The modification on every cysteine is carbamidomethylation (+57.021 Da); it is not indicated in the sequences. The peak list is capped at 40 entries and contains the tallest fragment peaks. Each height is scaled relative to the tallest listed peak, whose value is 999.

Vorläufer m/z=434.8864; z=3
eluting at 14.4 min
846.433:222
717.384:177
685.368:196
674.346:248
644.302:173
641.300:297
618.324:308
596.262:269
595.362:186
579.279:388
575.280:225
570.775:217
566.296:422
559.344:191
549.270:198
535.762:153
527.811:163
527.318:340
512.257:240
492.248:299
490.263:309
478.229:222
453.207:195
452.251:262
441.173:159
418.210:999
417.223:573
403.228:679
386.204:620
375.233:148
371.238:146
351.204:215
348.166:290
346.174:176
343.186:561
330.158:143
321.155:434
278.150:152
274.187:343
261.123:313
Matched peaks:
512.257,y4
641.300,y5 +E
321.155,y5²⁺
453.207,y7²⁺ +TY
579.279,y10-NH3²⁺
Suggested sequence: QGLVTYEEAHR, probability 0.90
Modifications: none
Elemental formula: C56H87N17O19
Observed mass: 1301.637 Da

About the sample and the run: Sample origin: Myxococcus xanthus DK 1622. The sample: strain: DK1622 background; material: cells. Cleavage enzyme: trypsin. Note that the data were acquired on Orbitrap Exploris 480 with HCD fragmentation.